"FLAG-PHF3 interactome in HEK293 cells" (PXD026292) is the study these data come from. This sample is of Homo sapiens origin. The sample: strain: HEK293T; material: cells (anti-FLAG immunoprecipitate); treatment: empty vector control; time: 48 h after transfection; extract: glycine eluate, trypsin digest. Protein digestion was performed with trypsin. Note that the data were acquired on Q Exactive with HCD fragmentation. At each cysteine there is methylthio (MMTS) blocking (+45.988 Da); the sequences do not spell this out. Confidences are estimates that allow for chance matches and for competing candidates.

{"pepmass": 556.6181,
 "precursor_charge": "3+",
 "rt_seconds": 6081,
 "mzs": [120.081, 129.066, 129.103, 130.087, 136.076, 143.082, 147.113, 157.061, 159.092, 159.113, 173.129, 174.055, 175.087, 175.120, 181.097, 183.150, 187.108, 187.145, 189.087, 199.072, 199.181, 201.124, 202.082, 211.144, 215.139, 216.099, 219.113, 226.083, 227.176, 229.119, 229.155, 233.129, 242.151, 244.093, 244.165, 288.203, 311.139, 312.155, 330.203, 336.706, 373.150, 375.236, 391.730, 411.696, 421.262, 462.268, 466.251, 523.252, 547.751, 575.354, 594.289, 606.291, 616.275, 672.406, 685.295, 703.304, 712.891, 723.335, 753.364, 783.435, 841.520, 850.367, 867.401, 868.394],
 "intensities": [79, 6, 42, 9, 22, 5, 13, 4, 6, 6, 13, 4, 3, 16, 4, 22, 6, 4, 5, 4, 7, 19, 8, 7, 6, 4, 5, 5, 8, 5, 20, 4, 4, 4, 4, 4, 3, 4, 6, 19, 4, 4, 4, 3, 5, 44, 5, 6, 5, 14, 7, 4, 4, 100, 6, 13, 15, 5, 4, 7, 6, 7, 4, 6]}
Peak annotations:
175.120 → y1 +R
288.203 → y2 +L
375.236 → y3 +S
462.268 → y4 +S
575.354 → y5 +I
672.406 → y6 +P
336.706 → y6^2
712.891 → y12^2
244.093 → b2 +EN
868.394 → b7
783.435 → y7-17
391.730 → y7-18^2
226.083 → b2-18
373.150 → b3-18
616.275 → b5-18
703.304 → b6-18
850.367 → b7-18
216.099 → a2
173.129 → IS-28 internal
183.150 → PI-28 internal
201.124 → IS internal
211.144 → PI internal
120.081 → Imm-F
Match: ENFKN[Deamidated]SFQPISSLR - firm, 98%
Monoisotopic mass: 1666.8315 Da; Cleavages seen: 8 of 13; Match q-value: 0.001; Organism: Homo sapiens; Observed mass: 1666.832 Da; Order not shown by the fragments: E1-N2, F3-F7